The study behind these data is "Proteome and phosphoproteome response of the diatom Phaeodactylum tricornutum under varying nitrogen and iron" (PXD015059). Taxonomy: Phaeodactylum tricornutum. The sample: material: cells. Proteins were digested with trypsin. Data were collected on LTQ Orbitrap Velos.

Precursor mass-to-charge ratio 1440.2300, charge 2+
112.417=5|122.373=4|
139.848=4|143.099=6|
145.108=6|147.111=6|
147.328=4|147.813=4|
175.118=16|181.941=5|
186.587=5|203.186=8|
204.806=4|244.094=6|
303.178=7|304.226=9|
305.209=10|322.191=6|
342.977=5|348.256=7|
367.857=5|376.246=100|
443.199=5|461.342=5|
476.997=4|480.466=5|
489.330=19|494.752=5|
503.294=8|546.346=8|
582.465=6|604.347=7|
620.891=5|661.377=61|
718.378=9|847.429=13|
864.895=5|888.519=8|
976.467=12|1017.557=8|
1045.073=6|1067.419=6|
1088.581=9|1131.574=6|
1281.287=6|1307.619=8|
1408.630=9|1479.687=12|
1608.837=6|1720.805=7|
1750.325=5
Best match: [iTRAQ8plex]-AIGDINEAALQATTTEEENTLSQR
Match confidence: near certain
PTMs: an iTRAQ 8-plex tag on the N-terminus
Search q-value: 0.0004
Organism: Phaeodactylum tricornutum
Interpreted peaks: 175.118: y1; 244.094: internal NE; 303.178: y2; 305.209: whole tag; 348.256: a1; 376.246: b1; 461.342: a2; 489.330: b2; 503.294: y4; 546.346: b3; 604.347: y5; 661.377: b4; 718.378: y6; 847.429: y7; 888.519: b6; 976.467: y8; 1017.557: b7; 1088.581: b8; 1307.619: y11; 1408.630: y12; 1479.687: y13; 1720.805: y15